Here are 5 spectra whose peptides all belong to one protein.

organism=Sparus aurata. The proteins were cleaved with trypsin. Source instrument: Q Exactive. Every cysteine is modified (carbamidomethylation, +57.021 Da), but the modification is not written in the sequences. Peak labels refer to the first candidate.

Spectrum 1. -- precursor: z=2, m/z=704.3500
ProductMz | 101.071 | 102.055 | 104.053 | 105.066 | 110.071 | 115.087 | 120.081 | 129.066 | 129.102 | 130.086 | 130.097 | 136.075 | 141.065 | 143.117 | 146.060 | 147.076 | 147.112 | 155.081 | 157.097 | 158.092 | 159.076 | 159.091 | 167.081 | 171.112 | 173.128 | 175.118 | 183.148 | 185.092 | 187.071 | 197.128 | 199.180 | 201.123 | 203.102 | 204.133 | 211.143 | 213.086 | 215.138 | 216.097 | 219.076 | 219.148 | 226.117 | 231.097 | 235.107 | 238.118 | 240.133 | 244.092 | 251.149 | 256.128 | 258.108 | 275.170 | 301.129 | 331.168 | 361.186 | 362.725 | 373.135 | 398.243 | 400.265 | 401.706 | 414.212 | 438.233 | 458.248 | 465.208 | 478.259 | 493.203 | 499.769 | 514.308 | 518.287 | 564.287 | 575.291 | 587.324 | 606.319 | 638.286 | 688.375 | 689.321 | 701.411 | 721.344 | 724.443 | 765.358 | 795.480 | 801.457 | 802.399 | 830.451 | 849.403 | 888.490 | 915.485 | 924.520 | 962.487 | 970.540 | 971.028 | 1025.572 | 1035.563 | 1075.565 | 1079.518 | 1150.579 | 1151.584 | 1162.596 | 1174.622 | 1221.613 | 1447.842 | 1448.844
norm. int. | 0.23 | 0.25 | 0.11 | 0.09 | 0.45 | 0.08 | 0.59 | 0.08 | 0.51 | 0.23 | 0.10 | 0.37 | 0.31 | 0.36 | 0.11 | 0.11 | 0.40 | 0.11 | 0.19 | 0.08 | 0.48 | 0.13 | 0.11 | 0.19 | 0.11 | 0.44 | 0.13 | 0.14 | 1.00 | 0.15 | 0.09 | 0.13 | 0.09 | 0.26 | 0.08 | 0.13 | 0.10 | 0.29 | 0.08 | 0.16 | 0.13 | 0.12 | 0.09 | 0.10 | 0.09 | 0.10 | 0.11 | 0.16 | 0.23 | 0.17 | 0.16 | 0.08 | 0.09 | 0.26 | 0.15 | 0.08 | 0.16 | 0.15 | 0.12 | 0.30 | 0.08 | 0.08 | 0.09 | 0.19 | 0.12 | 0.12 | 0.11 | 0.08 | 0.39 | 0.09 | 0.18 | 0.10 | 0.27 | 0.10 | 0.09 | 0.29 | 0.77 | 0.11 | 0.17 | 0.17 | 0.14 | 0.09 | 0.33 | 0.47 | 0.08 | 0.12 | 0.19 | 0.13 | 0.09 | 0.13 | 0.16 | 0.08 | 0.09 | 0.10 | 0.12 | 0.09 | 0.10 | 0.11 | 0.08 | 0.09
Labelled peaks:
y1: 147.112
y2: 204.133
y3: 275.170
y4: 438.233
y5: 575.291
y6: 688.375
y7: 801.457
y8: 888.490
y9: 1035.563
y9(2+): 518.287
y10: 1150.579
y11: 1221.613
b2: 187.071
b3: 258.108
b4: 373.135
y1-H2O: 129.102
y1-NH3: 130.086
a2: 159.076
int(IHY): 414.212
imm(E): 102.055
imm(H): 110.071
imm(F): 120.081
imm(Y): 136.075
y10 13C: 1151.584
Putative IDs:
1) GEADFSIIHYAGK (0.99)

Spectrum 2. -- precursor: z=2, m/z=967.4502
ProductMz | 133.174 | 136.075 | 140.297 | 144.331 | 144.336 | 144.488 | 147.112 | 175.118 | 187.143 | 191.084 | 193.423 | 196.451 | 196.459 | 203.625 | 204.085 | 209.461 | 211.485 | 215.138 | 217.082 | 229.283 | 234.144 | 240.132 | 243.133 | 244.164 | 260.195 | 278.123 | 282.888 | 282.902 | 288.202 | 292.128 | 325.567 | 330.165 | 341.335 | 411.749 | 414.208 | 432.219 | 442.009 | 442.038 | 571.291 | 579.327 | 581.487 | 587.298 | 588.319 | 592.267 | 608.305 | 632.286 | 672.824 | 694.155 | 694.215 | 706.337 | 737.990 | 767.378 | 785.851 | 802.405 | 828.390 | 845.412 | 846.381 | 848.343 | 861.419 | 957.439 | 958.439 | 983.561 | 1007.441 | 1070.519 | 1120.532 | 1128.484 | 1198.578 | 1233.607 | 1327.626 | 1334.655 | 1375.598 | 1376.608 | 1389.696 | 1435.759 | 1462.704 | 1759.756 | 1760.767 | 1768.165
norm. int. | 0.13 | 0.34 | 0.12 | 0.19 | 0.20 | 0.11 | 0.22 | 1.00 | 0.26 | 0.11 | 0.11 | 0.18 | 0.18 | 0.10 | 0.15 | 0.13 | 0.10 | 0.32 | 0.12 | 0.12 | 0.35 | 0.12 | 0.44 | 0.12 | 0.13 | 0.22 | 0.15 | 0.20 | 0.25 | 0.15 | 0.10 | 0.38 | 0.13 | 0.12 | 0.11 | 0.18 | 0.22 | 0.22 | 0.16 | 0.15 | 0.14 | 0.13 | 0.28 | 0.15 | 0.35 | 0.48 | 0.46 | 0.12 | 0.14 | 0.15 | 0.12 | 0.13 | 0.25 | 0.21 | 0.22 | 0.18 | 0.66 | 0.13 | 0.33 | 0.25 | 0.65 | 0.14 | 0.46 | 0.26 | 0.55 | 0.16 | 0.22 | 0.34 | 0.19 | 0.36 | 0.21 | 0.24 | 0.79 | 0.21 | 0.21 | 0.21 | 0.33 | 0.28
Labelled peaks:
y1: 175.118
y3: 432.219
y4: 588.319
y6: 845.412
y9(2+): 608.305
y10(2+): 672.824
y13(2+): 846.381
b2: 243.133
b3: 330.165
y3-H2O: 414.208
y4-NH3: 571.291
y6-NH3: 828.390
y7-NH3: 957.439
y8-NH3: 1070.519
y9-NH3: 1198.578
y10-NH3: 1327.626
a2: 215.138
precursor-H2O(2+): 958.439
Putative IDs:
1) IESMEEQLEQERQER (0.99)

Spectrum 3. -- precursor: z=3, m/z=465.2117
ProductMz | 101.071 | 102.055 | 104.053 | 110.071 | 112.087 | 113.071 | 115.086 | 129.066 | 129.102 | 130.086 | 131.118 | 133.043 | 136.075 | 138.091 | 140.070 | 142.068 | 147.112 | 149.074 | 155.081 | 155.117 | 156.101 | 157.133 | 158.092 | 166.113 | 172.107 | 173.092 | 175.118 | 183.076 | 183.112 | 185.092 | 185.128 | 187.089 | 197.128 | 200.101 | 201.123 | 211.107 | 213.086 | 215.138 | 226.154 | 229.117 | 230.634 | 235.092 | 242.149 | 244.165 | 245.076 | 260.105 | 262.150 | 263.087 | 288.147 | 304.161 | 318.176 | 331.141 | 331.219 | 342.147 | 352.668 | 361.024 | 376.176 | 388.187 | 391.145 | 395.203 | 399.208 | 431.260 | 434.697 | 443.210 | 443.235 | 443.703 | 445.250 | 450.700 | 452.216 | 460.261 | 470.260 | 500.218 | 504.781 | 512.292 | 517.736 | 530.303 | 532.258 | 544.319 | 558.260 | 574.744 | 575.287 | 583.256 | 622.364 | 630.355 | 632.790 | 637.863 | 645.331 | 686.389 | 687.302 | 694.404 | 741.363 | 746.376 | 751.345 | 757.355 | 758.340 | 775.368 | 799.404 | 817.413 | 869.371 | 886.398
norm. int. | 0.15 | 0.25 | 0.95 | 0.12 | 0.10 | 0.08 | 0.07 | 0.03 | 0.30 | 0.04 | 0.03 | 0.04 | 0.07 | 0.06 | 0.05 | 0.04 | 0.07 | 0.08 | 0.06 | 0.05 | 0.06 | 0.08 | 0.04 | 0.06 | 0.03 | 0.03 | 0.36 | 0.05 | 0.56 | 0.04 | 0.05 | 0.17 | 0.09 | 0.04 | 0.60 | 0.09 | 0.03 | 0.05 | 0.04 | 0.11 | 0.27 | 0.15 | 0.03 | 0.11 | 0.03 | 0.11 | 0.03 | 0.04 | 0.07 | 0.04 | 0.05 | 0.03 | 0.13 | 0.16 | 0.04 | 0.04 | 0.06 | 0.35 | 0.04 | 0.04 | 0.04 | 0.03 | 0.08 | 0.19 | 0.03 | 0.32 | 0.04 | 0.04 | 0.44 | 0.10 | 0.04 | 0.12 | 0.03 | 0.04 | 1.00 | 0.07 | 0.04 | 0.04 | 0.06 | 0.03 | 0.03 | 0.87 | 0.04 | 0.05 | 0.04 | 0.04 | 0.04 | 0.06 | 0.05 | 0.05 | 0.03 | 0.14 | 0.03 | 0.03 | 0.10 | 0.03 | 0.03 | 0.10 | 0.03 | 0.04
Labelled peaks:
y1: 175.118
y2: 331.219
y2(2+): 166.113
y3: 460.261
y3(2+): 230.634
y4: 575.287
y4(2+): 288.147
y5(2+): 352.668
y6: 775.368
y6(2+): 388.187
y7(2+): 452.216
y8(2+): 517.736
y9(2+): 583.256
y10(2+): 632.790
b2: 229.117
y1-NH3: 158.092
y3-NH3: 443.235
y4-NH3: 558.260
y5-NH3: 687.302
y6-H2O: 757.355
y6-NH3: 758.340
y7-NH3: 886.398
y7-H2O(2+): 443.210
y7-NH3(2+): 443.703
y9-NH3(2+): 574.744
b2-H2O: 211.107
b3-H2O: 342.147
a1: 102.055
a2: 201.123
int(QA-CO): 172.107
int(QA): 200.101
int(MM-CO): 235.092
int(ED): 245.076
int(MQ): 260.105
int(MM): 263.087
int(MQA): 331.141
int(MMQ): 391.145
imm(Q): 101.071
imm(M): 104.053
imm(R-NH3): 112.087
Putative IDs:
1) EVMMQAEDERR (0.99)

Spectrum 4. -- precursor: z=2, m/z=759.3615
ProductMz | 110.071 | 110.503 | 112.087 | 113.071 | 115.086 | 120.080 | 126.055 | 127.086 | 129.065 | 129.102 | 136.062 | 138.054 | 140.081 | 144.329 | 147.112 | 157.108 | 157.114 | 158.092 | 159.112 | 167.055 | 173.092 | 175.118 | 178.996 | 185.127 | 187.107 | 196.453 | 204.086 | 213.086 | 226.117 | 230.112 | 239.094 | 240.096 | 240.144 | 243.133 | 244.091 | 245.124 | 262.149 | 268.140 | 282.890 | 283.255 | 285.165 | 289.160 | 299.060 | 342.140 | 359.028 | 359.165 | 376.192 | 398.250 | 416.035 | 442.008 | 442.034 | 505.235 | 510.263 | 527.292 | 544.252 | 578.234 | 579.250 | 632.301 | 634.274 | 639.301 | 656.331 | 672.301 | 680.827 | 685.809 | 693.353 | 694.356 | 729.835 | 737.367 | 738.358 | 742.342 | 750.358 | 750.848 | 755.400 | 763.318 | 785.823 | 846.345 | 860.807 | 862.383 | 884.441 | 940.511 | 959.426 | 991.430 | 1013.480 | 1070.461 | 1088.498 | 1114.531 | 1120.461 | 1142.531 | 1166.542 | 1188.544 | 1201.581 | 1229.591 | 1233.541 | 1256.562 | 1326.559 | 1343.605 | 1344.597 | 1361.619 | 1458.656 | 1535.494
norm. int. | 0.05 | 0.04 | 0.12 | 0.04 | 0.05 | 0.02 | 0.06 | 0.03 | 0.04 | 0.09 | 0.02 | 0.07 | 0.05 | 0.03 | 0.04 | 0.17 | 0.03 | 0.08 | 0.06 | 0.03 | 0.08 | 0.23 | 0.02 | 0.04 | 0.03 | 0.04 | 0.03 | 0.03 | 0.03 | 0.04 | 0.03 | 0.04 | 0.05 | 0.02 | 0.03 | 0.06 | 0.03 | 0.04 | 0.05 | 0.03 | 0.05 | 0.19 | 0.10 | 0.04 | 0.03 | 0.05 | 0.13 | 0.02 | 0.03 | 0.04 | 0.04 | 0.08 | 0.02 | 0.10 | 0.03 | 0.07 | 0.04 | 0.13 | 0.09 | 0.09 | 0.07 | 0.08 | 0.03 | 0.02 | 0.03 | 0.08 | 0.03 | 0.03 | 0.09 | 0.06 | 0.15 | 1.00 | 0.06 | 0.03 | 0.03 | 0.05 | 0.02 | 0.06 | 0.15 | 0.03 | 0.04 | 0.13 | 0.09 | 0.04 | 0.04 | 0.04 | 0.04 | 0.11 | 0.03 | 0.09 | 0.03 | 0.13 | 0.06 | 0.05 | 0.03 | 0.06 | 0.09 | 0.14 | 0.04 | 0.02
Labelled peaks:
y1: 175.118
y2: 262.149
y3: 376.192
y4: 505.235
y5: 634.274
y6: 763.318
y7: 862.383
y8: 991.430
y9: 1120.461
y10: 1233.541
y11: 1361.619
b2: 285.165
b3: 398.250
b4: 527.292
b5: 656.331
b6: 755.400
b7: 884.441
b8: 1013.480
b9: 1142.531
b10: 1256.562
b11: 1343.605
b11(2+): 672.301
y1-H2O: 157.108
y1-NH3: 158.092
y2-NH3: 245.124
y3-NH3: 359.165
y11-NH3: 1344.597
b2-NH3: 268.140
b4-NH3: 510.263
b5-NH3: 639.301
b11-NH3: 1326.559
a9: 1114.531
precursor-H2O(2+): 750.358
precursor-NH3(2+): 750.848
int(LE): 243.133
int(EN): 244.091
imm(R-NH3): 112.087
Putative IDs:
1) RQLEEVEEENSR (0.99)

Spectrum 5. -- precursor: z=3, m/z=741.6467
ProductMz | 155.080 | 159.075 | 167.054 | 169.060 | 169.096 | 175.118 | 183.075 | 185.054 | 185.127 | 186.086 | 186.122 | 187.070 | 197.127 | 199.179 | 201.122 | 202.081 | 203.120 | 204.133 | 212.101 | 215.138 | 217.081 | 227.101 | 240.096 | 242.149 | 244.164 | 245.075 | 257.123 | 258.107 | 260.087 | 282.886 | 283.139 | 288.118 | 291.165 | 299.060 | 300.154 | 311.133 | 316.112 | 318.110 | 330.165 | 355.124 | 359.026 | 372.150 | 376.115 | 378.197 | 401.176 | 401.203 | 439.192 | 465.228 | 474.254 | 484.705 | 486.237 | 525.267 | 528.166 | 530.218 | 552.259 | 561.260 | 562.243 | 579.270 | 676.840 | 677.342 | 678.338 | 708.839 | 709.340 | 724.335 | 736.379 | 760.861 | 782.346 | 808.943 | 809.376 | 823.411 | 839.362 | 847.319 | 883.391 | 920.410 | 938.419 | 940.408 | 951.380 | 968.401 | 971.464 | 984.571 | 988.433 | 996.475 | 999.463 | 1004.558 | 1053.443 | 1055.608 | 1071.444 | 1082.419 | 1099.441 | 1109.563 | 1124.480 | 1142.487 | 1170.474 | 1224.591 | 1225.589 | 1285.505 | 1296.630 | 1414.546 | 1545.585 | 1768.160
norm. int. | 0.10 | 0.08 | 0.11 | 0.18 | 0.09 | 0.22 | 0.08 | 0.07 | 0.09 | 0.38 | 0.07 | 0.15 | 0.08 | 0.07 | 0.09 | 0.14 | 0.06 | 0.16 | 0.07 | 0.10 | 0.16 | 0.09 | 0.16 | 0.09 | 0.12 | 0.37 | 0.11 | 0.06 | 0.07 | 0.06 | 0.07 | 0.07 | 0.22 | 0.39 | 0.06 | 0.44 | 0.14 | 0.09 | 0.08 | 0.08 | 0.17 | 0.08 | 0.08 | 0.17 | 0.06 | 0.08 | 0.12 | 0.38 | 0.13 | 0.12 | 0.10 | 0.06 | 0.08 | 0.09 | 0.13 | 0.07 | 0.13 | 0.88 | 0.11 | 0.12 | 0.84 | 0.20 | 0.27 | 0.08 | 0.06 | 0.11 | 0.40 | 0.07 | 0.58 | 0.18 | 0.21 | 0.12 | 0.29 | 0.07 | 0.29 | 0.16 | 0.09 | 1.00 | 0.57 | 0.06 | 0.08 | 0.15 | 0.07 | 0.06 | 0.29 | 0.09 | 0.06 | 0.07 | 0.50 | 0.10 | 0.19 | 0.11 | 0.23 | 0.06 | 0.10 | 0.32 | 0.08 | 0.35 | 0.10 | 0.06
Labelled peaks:
y2: 204.133
y3: 291.165
y4: 378.197
y5: 465.228
y6: 579.270
y7: 678.338
y8: 809.376
y9: 938.419
y10: 1053.443
y11: 1124.480
b2: 183.075
b3: 311.133
b4: 439.192
b6: 724.335
b7: 839.362
b8: 968.401
b8(2+): 484.705
b9: 1099.441
b10: 1170.474
b11: 1285.505
b12: 1414.546
b13: 1545.585
y2-H2O: 186.122
y6-H2O: 561.260
y6-NH3: 562.243
y9-H2O: 920.410
b8-NH3: 951.380
b9-NH3: 1082.419
a2: 155.080
a3: 283.139
a8: 940.408
a9: 1071.444
a10: 1142.487
int(AD-CO): 159.075
int(AD): 187.070
int(NS): 202.081
int(DE-CO): 217.081
int(QE-H2O): 240.096
int(DE): 245.075
int(QQ): 257.123
int(QE): 258.107
int(ADE): 316.112
int(MAD): 318.110
int(DEM): 376.115
int(ERD): 401.176
int(ERDE): 530.218
Putative IDs:
1) [Gln->pyro-Glu]-QAQQERDEMADEMVNSSSGK (0.99)

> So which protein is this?
Myosin-10-like (myh14, A0A671X9Y8).